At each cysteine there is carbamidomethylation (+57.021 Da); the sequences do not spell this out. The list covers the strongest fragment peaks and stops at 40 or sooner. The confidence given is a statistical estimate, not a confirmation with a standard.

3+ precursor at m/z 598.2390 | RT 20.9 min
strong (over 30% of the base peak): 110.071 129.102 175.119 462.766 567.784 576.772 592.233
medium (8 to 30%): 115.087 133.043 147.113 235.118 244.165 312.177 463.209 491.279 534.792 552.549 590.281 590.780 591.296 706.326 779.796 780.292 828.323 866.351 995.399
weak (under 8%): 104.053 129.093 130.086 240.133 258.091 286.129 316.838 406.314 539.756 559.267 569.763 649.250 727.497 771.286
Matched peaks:
y1 175.119
y3 463.209
y4 591.296
y5 706.326
y6 866.351
y7 995.399
y12 2+ 779.796
y13 2+ 828.323
y13 3+ 552.549
b2 235.118
y12-NH3 2+ 771.286
b6-H2O 649.250
b7-H2O 780.292
parent-H2O 3+ 592.233
internal PC 258.091
imm M 104.053
imm H 110.071
imm C(cam) 133.043
Likeliest peptide: HPCNASMECDKCQR
Confidence in the match: 99%
PTMs: only the fixed ones | Calculated mass: 1791.6909 Da | Error: +2.4 ppm | Matched intensity: 49% | Bonds covered: 8 of 13 | Organism: Homo sapiens | Residues the ladder does not order: C3-M7, C12-Q13

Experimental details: The sample analysed here came from Homo sapiens. The sample: material: cell line; strain: OVCA433. Digestion protease: trypsin. Frag. method: HCD.